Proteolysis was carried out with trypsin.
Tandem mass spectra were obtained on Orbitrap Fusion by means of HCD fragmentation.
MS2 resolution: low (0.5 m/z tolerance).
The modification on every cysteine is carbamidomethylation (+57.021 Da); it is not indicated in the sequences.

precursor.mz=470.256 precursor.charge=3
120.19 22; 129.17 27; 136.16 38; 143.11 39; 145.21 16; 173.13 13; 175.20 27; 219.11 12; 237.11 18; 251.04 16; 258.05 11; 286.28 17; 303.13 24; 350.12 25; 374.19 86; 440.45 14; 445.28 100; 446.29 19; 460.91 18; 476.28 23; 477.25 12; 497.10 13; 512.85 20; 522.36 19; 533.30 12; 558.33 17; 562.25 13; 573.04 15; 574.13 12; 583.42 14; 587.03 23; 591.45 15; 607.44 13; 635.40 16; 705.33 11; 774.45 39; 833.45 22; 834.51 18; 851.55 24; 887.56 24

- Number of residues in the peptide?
  13 residues long.

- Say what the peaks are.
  [(173.13, "b2"), (175.20, "y1"), (286.28, "b3"), (303.13, "y2"), (374.19, "y3"), (445.28, "y4"), (446.29, "y4 iso1"), (512.85, "y9++"), (522.36, "b5"), (558.33, "y5"), (562.25, "y10++"), (635.40, "b6"), (774.45, "y7"), (833.45, "b8-H2O"), (851.55, "b8"), (887.56, "y8")]

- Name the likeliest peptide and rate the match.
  {"DGLVHISELAAQR": "99%"}